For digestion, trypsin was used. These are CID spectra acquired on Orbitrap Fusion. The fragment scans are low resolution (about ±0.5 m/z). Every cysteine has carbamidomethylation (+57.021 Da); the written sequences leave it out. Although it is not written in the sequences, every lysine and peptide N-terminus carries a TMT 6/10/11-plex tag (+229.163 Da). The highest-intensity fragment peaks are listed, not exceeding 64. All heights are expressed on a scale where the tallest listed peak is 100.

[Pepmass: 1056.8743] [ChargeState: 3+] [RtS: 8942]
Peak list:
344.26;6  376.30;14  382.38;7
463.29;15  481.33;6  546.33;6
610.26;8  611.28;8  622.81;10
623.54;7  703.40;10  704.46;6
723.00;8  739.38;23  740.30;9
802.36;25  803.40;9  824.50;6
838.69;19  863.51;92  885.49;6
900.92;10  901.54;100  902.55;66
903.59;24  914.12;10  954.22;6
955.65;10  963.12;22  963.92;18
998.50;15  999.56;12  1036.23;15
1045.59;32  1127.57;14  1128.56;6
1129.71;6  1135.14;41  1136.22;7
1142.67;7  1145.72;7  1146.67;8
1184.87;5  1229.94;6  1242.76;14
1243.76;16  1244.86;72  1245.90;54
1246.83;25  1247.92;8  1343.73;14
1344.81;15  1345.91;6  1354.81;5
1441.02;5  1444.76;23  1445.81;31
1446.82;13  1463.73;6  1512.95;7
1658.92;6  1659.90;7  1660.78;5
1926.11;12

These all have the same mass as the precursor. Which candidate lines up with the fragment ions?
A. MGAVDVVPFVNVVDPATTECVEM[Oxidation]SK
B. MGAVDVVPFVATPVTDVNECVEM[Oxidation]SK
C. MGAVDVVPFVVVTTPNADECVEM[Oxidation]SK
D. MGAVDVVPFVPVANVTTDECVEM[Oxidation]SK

Choice D (MGAVDVVPFVPVANVTTDECVEM[Oxidation]SK).

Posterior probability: 0.99
Peaks accounted for: y1 376.30 | y2 463.29 | y3 610.26 | b10(2+) 622.81 | b5 703.40 | b5 13C 704.46 | y10(2+) 723.00 | y4 739.38 | y4 13C 740.30 | b6 802.36 | b6 13C 803.40 | y5 838.69 | b7 901.54 | b7 13C 902.55 | y15-H2O(2+) 954.22 | y15(2+) 963.12 | y6 or b8 998.50 | y7 1127.57 | y7 13C 1128.56 | b9 1145.72 | y8 1242.76 | b10 1244.86 | b10 13C 1245.90 | y9 1343.73 | b23-H2O(2+) 1344.81 | b12 1441.02 | y10 1444.76